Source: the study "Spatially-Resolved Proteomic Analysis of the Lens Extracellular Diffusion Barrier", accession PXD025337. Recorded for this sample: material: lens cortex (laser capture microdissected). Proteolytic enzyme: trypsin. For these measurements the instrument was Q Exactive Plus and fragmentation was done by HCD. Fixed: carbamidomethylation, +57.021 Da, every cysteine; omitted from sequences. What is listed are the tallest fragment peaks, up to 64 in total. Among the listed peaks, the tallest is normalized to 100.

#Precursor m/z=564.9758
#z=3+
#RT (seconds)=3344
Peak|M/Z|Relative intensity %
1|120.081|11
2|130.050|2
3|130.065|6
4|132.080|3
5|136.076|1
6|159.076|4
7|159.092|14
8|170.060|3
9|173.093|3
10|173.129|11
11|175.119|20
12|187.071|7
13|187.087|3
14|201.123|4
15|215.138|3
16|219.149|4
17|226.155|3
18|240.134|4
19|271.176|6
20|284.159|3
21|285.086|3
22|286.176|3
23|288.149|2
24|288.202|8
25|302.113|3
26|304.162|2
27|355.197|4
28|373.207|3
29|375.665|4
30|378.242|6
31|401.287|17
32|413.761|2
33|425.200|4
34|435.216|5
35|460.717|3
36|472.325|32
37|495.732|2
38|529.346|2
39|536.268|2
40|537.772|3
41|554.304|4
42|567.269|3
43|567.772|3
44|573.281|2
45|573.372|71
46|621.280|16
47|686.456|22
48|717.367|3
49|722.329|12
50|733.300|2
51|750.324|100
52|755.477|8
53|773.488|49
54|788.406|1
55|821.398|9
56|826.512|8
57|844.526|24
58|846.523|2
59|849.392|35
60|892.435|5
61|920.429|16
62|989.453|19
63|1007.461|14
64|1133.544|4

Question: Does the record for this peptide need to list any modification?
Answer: The answer is no.

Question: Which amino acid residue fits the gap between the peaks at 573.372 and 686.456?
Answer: They sit 113.084 apart, and that matches leucine or isoleucine (L/I) (residue mass 113.084).

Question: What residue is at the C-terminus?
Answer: Arginine, written R.

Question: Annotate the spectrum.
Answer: 175.119 is y1 +R; 288.202 is y2 +L; 401.287 is y3 +I; 472.325 is y4 +A; 573.372 is y5 +T; 686.456 is y6 +L; 773.488 is y7 +S; 844.526 is y8 +A; 288.149 is b2 +RM; 435.216 is b3 +F; 621.280 is b5 +EG; 750.324 is b6 +E; 375.665 is b6²⁺; 849.392 is b7 +V; 425.200 is b7²⁺; 920.429 is b8 +A; 460.717 is b8²⁺; 1007.461 is b9 +S; 271.176 is y2-NH3; 755.477 is y7-H2O; 378.242 is y7-H2O²⁺; 826.512 is y8-H2O; 413.761 is y8-H2O²⁺; 733.300 is b6-NH3; 989.453 is b9-H2O; 722.329 is a6; 821.398 is a7; 892.435 is a8; 159.076 is internal-AS; 173.093 is internal-TA; 173.129 is internal-SL-CO; 187.071 is internal-EG; 201.123 is internal-SL; 215.138 is internal-LT; 286.176 is internal-LTA; 373.207 is internal-ASLT; 120.081 is imm. F

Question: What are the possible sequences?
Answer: RMFEGEVASLTAILR
Confidence in the match: 0.99
Competing matches: none close

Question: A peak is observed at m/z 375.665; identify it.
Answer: The ion b6²⁺ gives the peak at m/z 375.665; it corresponds to the first 6 residues (RMFEGE), charge 2+.

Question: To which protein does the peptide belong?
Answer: protein-ribulosamine 3-kinase (FN3KRP, Q0P592), residues 50 to 64.

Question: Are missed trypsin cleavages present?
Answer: Yes; the enzyme missed 1, after R1.